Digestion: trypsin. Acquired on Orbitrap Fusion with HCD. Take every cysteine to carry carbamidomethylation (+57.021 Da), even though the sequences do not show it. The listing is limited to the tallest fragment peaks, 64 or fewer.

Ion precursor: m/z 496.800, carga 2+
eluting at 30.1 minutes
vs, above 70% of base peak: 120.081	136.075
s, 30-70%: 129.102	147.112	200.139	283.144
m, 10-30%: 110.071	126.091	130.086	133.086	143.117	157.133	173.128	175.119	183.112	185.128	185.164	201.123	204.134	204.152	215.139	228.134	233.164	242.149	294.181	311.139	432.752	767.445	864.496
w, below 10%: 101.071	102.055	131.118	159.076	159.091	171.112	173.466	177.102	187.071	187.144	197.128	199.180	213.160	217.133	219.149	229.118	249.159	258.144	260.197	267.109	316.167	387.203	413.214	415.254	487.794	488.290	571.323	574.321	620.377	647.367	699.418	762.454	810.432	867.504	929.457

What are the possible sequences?
- KPFAALAFK [high]

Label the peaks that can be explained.
- F immonium, 120.081
- y(1)-H2O, 129.102
- y(1)-NH3, 130.086
- y(1), 147.112
- y(2), 294.181
- internal PFA, 316.167
- internal PFAA, 387.203
- y(8)++, 432.752
- p-H2O++, 487.794
- p-NH3++, 488.290
- internal PFAALA, 571.323
- y(6), 620.377
- b(7), 699.418
- y(7), 767.445
- y(8), 864.496

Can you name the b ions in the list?
b7.

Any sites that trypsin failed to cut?
None were missed.

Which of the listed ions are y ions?
y1, y2, y6, y7 and y8.